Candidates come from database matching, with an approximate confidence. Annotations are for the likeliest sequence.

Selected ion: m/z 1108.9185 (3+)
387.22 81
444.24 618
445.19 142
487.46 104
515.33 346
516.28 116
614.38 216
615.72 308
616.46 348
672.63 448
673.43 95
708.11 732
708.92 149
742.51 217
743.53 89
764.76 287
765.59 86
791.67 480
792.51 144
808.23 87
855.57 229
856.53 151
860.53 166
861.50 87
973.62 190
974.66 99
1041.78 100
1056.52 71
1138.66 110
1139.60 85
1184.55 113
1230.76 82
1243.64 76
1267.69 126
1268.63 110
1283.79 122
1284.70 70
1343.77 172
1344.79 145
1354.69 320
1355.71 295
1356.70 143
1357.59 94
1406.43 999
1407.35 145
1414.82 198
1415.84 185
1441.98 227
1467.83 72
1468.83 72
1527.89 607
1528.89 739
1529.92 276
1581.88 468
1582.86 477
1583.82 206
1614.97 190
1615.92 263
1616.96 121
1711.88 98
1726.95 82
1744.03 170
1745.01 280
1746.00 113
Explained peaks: 387.22 -> y3; 444.24 -> y4; 515.33 -> y5; 614.38 -> y6; 742.51 -> y7; 855.57 -> y8; 1243.64 -> y11; 1581.88 -> y14; 791.67 -> y14^2; 860.53 -> b6; 973.62 -> b7; 487.46 -> b7^2; 1230.76 -> b9; 1343.77 -> b10; 672.63 -> b10^2; 1414.82 -> b11; 708.11 -> b11^2; 1527.89 -> b12; 1614.97 -> b13; 808.23 -> b13^2; 1744.03 -> b14; 1041.78 -> b17^2; 1467.83 -> y13-NH3; 1726.95 -> b14-NH3; 445.19 -> y4 isotope; 516.28 -> y5 isotope; 743.53 -> y7 isotope; 856.53 -> y8 isotope; 861.50 -> b6 isotope; 974.66 -> b7 isotope; 1344.79 -> b10 isotope; 1415.84 -> b11 isotope; 1468.83 -> y13-NH3 isotope; 1582.86 -> y14 isotope
Peptide matches:
- (tmt)-M(ox)ALDALLQEIALSEPQLC(cam)EVLQVAGPDR, probability 99%
Calculated monoisotopic mass: 3323.7308 Da; Backbone bonds with an ion: 15 of 27; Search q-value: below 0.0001; Measured neutral mass: 3323.734 Da; Order not shown by the fragments: M1-L6, Q8-E9, P15-L17, C18-V20, P26-R28

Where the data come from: Sample organism: Homo sapiens. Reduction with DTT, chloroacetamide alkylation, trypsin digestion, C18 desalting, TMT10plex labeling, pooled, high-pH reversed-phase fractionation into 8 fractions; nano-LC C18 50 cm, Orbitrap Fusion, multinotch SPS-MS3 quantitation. The peptides result from digestion with trypsin. How were the spectra acquired? On Orbitrap Fusion, using CID. MS2 resolution: low (0.5 m/z tolerance).